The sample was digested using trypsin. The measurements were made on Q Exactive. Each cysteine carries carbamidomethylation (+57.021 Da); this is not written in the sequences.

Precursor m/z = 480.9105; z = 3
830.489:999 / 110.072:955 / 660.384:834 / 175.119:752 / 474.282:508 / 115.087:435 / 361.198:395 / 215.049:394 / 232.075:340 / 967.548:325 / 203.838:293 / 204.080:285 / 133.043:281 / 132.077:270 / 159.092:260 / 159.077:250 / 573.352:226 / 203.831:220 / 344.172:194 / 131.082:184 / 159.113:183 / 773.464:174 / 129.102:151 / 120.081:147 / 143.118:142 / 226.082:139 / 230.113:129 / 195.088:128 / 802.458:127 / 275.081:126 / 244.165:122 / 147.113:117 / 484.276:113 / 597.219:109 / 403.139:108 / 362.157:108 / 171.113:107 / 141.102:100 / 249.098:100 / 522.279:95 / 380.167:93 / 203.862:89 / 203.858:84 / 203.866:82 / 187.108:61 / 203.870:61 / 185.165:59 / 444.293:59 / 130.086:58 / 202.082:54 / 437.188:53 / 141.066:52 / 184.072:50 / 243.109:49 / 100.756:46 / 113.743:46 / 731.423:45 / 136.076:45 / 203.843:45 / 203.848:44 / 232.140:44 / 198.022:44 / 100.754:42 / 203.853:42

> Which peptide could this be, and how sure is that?
ACNQHGISVIWR
Certainty: near certain
Could also be: none

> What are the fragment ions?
{"y(1)+": 175.119, "y(2)+": 361.198, "y(3)+": 474.282, "y(4)+": 573.352, "y(5)+": 660.384, "y(6)+": 773.464, "y(7)+": 830.489, "y(8)+": 967.548, "y(8)++": 484.276, "b(2)+": 232.075, "y(2)-NH3+": 344.172, "a(2)+": 204.080, "internal GI-CO": 143.118, "internal SV-CO": 159.113, "internal GI": 171.113, "internal SV": 187.108, "internal HG": 195.088, "internal NQ": 243.109, "internal CN": 275.081, "internal NQH": 380.167, "internal CNQ": 403.139, "internal NQHG": 437.188, "immonium H": 110.072, "immonium C(cam)": 133.043, "immonium W": 159.092}

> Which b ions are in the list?
b2.

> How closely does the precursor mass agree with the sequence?
Theoretical m/z 480.9103; mass error +0.3 ppm.

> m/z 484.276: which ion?
The ion y(8)++ gives the peak at m/z 484.276; it corresponds to the last 8 residues (HGISVIWR), charge 2+.

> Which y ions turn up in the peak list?
y1, y2, y3, y4, y5, y6, y7 and y8.